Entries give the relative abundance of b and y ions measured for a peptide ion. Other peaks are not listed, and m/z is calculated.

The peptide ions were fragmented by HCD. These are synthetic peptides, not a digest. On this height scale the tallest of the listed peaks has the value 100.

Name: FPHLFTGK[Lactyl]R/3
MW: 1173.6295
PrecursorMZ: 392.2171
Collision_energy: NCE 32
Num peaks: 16
175.119 46 y1
188.121 4 y2 2+
216.632 4 y3 2+
245.128 5 b2
267.156 31 y4 2+
321.674 3 b5 2+
375.235 23 y2
382.187 33 b3
432.257 85 y3
465.761 49 y7 2+
495.271 30 b4
514.288 48 y8 2+
533.304 100 y4
642.340 5 b5
680.373 45 y5
793.457 58 y6

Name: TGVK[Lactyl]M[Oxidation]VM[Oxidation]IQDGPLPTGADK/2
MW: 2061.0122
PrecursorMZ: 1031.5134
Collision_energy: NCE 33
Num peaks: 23
147.113 9 y1
159.076 4 b2
258.145 8 b3
262.140 12 y2
333.177 5 y3
390.198 21 y4
458.261 13 b4
491.246 9 y5
588.299 100 y6
605.296 12 b5
701.383 4 y7
704.365 8 b6
798.436 9 y8
851.400 7 b7
855.457 44 y9
952.479 3 y17 2+
970.484 17 y10
1098.543 10 y11
1211.627 13 y12
1264.591 2 b11
1358.662 10 y13
1457.730 8 y14
1604.766 3 y15

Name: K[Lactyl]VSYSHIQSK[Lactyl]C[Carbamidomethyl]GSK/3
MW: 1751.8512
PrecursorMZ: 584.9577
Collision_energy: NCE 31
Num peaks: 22
147.113 100 y1
194.116 1 b3 2+
234.145 26 y2
291.166 15 y3
300.192 52 b2
319.163 1 b5 2+
387.224 17 b3
387.693 18 b6 2+
433.705 10 y7 2+
451.197 1 y4
551.780 5 b9 2+
602.293 1 y10 2+
651.313 1 y5
651.838 2 b10 2+
683.825 3 y11 2+
731.853 3 b11 2+
774.378 10 b6
803.880 7 b13 2+
887.462 4 b7
979.488 1 y8
1015.521 1 b8
1102.553 1 b9

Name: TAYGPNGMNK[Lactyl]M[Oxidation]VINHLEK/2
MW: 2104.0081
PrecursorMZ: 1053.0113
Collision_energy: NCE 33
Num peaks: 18
147.113 45 y1
173.092 41 b2
276.155 31 y2
336.155 19 b3
389.239 47 y3
393.177 12 b4
526.298 63 y4
640.341 100 y5
753.425 62 y6
852.494 47 y7
856.927 24 y14 2+
885.437 26 y15 2+
999.529 27 y8
1199.645 25 y9
1313.688 31 y10
1444.729 7 y11
1501.750 20 y12
1769.867 11 y15

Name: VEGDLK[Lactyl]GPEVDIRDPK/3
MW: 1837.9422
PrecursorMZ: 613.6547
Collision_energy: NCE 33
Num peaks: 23
147.113 15 y1
229.118 24 b2
244.166 100 y2
286.140 7 b3
386.198 2 b7 2+
401.167 5 b4
486.261 7 y8 2+
515.294 2 y4
548.780 3 b10 2+
563.299 4 y10 2+
628.378 11 y5
663.357 9 y11 2+
714.367 2 b6
719.899 3 y12 2+
743.405 6 y6
805.923 10 y14 2+
842.473 4 y7
870.444 3 y15 2+
971.516 2 y8
997.484 2 b9
1068.568 13 y9
1125.590 30 y10
1325.706 2 y11

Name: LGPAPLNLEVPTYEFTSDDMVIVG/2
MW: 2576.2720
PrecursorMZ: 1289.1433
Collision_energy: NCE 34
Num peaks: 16
171.113 3 b2
175.108 4 y2
268.166 10 b3
288.192 2 y3
339.203 14 b4
436.255 9 b5
549.340 10 b6
663.382 13 b7
776.466 13 b8
905.509 24 b9
1004.578 100 b10
1202.678 14 b12
1365.741 11 b13
1494.784 21 b14
1641.852 6 b15
1742.900 1 b16

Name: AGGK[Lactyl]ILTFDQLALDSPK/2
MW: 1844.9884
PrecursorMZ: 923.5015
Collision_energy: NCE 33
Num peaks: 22
129.066 4 b2
147.113 6 y1
186.087 4 b3
244.166 19 y2
331.198 27 y3
386.203 100 b4
446.225 16 y4
488.261 2 b9 2+
499.287 37 b5
559.309 22 y5
612.372 6 b6
630.346 30 y6
713.419 2 b7
743.430 12 y7
871.488 17 y8
975.515 1 b9
986.515 26 y9
1103.573 1 b10
1133.584 42 y10
1234.631 81 y11
1347.715 85 y12
1460.800 32 y13

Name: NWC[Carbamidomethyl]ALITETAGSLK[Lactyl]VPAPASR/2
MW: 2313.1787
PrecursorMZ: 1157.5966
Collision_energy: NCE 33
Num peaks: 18
175.119 10 y1
262.151 2 y2
301.130 20 b2
430.241 25 y4
501.278 3 y5
598.331 100 y6
697.399 25 y7
897.515 17 y8
1010.599 10 y9
1097.631 10 y10
1154.653 39 y11
1225.690 23 y12
1326.738 28 y13
1455.780 17 y14
1556.828 50 y15
1669.912 22 y16
1782.996 8 y17
1854.033 4 y18